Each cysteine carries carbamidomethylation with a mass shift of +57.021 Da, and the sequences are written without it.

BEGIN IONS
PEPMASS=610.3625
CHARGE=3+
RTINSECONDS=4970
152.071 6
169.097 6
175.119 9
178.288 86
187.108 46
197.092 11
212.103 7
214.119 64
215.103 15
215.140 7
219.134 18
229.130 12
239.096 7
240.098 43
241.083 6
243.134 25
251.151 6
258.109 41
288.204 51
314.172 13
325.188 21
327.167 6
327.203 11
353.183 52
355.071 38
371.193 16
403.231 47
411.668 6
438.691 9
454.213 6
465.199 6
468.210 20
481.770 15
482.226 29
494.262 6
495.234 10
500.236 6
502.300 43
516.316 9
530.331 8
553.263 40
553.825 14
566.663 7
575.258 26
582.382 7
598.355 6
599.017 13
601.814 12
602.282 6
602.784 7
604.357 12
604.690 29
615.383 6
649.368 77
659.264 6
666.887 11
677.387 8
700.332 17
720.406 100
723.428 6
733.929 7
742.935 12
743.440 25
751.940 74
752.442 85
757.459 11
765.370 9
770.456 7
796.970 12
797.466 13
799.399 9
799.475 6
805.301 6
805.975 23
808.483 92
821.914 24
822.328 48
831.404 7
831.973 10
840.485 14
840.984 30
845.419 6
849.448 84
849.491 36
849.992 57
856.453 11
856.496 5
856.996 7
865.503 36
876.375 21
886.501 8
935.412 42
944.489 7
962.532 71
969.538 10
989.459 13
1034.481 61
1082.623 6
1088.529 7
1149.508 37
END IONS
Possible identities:
  VNIGLLHLLLQHTSASL (99%)
Mods: none
Molecular formula: C83H141N23O23
Monoisotopic mass: 1828.0571 Da
Error: +4.7 ppm
Share of listed intensity explained: 30%
From protein: UPF0047 protein YjbQ (yjbQ, P0AF49)
Location: 33-49
Species: Escherichia coli
Peptide ends: one end was not made by the enzyme
Matched peaks: 197.09 = b2-NH3; 214.12 = b2; 219.13 = y2; 327.20 = b3; 604.36 = precursor-H2O³⁺; 604.69 = precursor-NH3³⁺; 666.89 = y12²⁺; 723.43 = y13²⁺; 742.94 = y14-H2O²⁺; 751.94 = y14²⁺; 752.44 = y14²⁺ M+1; 770.46 = b14²⁺; 796.97 = b15-H2O²⁺; 797.47 = b15-NH3²⁺; 799.48 = y15-H2O²⁺; 805.98 = b15²⁺; 808.48 = y15²⁺; 840.49 = b16-H2O²⁺; 840.98 = b16-NH3²⁺; 849.49 = b16²⁺; 849.99 = b16²⁺ M+1; 856.45 = y8; 856.50 = y16-H2O²⁺; 857.00 = y16-NH3²⁺; 865.50 = y16²⁺; 969.54 = y9; 1082.62 = y10

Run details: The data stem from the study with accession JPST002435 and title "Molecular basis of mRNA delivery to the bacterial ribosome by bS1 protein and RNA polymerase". The biological material was derived from Escherichia coli. Conditions of this sample: fraction: peptide SEC fraction 8. The peptides come from proteins digested with trypsin. Acquisition: HCD on Orbitrap Fusion Lumos.